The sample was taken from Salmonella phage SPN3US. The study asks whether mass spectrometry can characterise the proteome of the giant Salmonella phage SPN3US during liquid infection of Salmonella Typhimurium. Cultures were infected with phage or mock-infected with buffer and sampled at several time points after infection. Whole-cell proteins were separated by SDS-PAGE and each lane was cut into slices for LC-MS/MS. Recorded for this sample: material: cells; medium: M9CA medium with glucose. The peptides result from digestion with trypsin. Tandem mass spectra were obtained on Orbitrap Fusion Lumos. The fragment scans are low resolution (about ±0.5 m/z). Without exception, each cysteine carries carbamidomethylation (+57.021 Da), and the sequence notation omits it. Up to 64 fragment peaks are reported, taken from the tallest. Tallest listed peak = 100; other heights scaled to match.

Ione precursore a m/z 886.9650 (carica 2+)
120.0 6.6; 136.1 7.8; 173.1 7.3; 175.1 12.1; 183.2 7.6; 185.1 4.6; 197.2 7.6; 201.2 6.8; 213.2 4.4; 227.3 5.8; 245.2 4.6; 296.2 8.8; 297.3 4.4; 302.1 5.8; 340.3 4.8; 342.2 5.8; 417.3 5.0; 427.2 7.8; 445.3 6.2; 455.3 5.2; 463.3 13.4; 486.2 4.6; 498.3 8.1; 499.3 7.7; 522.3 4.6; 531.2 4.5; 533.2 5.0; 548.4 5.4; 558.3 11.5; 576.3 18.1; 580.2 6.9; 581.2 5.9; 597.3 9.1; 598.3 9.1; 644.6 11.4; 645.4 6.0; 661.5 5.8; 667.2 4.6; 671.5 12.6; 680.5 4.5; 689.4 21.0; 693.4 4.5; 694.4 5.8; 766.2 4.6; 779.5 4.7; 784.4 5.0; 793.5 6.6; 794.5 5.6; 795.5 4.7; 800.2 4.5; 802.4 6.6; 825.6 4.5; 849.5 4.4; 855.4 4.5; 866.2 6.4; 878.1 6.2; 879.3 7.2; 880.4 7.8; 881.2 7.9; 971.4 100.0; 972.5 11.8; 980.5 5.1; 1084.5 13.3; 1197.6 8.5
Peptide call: LSFDILIPPEDVMGAR
P(correct): 0.90
Calculated mass: 1771.9179 Da; Precursor error: -1.4 ppm; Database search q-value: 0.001; Neutral mass: 1771.915 Da; Order not shown by the fragments: L1-S2, F3-D4, P8-D11, V12-A15
Ion assignments: 120.0 immonium F; 173.1 a2; 175.1 y1; 183.2 b2-H2O; 201.2 b2; 417.3 y4-NH3; 445.3 b4-H2O; 463.3 b4; 486.2 y9²⁺; 533.2 y5; 558.3 b5-H2O; 576.3 b5; 661.5 a6; 671.5 b6-H2O; 689.4 b6; 784.4 b7-H2O; 802.4 b7; 971.4 y9; 972.5 y9 iso1; 1084.5 y10; 1197.6 y11